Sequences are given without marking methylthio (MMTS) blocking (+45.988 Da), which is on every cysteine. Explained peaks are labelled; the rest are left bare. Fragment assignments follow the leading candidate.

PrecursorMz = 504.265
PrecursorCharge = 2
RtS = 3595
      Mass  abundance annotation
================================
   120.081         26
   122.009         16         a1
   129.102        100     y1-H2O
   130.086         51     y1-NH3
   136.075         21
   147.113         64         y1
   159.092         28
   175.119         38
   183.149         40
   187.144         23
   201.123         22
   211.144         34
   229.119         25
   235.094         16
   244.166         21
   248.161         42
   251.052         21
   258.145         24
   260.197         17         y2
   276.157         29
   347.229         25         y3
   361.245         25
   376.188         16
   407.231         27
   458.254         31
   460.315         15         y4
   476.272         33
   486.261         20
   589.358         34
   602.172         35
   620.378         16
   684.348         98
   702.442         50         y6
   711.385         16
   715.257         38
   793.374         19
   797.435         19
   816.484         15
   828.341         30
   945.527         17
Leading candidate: CGVEIISLK
Confidence: 99%
Mods: only the fixed ones; Bonds covered: 5 of 8; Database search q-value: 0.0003; Neutral mass: 1006.515 Da; Residues whose order the peaks leave open: C1-V3, E4-I5

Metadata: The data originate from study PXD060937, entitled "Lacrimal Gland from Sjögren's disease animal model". Sample from Mus musculus. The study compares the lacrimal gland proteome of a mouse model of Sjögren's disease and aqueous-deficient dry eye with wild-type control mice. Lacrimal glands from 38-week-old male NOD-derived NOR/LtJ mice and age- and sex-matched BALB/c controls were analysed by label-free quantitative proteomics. Experimental condition: material: lacrimal gland; strain: NOR/LtJ (NOD-derived); health: Sjögren's disease model (dry eye); time: 38 weeks of age; extract: urea lysate, S-Trap tryptic digest. The digesting enzyme was trypsin. Acquisition: HCD on Orbitrap Fusion ETD.